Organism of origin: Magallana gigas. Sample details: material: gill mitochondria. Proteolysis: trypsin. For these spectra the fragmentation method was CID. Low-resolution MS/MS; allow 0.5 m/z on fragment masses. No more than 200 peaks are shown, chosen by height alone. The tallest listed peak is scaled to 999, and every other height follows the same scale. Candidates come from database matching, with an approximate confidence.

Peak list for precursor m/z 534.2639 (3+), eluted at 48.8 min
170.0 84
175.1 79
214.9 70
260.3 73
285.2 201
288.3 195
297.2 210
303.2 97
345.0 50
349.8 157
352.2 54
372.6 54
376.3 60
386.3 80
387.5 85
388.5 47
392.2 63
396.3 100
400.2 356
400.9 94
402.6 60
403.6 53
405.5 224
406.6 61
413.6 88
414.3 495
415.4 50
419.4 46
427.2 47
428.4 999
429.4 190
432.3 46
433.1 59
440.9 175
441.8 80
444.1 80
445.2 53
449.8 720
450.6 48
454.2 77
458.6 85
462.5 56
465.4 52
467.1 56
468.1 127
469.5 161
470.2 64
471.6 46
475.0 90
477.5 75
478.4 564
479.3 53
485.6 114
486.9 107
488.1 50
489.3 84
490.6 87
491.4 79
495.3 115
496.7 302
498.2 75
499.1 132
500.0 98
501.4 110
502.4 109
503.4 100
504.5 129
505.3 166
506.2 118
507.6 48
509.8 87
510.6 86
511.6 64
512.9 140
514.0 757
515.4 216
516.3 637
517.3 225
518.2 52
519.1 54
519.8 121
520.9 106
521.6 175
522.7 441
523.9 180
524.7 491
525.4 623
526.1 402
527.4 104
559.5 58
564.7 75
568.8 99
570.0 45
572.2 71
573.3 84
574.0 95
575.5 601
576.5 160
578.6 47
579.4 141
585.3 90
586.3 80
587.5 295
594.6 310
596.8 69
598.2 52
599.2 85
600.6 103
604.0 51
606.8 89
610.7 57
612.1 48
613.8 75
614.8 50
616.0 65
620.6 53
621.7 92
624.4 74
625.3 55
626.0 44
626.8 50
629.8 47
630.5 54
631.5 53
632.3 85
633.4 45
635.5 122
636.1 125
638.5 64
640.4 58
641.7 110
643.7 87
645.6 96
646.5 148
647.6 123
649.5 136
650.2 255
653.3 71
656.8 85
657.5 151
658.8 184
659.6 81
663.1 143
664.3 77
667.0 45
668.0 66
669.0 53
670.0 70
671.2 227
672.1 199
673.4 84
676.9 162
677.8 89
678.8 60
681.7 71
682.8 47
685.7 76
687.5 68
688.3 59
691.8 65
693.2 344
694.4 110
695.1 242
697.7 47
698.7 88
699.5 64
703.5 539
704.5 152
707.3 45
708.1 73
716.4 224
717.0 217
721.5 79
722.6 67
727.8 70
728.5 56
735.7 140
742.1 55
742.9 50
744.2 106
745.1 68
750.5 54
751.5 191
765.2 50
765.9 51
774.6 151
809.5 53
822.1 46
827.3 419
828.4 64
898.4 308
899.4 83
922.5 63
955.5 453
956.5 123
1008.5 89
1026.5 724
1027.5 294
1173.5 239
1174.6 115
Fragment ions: no ion series assigned
Top candidate: no peptide assigned
Measured neutral mass: 1599.770 Da